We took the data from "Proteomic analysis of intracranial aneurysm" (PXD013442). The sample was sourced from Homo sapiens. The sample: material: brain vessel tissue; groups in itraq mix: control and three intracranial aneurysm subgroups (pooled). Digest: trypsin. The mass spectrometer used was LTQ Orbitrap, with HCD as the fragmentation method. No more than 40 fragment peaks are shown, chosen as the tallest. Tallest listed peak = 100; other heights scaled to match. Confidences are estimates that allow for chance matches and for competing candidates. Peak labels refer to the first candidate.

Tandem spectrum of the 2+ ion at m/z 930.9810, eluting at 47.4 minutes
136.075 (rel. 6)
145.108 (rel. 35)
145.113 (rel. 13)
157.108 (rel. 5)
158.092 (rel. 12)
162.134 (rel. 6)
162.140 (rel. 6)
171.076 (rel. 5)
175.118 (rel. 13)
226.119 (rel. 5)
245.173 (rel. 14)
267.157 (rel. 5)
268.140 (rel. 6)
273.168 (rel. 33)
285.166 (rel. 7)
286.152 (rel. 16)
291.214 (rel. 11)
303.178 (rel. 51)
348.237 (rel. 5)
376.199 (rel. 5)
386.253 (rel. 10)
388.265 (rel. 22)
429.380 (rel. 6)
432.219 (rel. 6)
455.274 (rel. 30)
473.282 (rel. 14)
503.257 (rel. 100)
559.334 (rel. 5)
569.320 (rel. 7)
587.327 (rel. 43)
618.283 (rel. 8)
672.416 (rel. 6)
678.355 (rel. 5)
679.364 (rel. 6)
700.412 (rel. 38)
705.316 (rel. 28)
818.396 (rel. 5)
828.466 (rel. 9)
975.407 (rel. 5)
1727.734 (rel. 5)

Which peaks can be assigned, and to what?
* 175.118 = y1
* 303.178 = y2
* 432.219 = y3
* 503.257 = y4
* 618.283 = y5
* 705.316 = y6
* 818.396 = y7
* 273.168 = b1
* 386.253 = b2
* 473.282 = b3
* 587.327 = b4
* 700.412 = b5
* 828.466 = b6
* 157.108 = y1-H2O
* 158.092 = y1-NH3
* 285.166 = y2-H2O
* 286.152 = y2-NH3
* 455.274 = b3-H2O
* 569.320 = b4-H2O
* 245.173 = a1
* 559.334 = a4
* 672.416 = a5
* 145.108 = cleaved tag

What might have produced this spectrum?
(itraq4)-QISNLQQSISDAEQR, probability 0.99

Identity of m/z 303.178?
m/z 303.178 is y2: the last 2 residues (QR), charge 1+.

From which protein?
Keratin, type II cytoskeletal 1 (KRT1, P04264), residues 418 to 432.

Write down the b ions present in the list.
b1, b2, b3, b4, b5 and b6.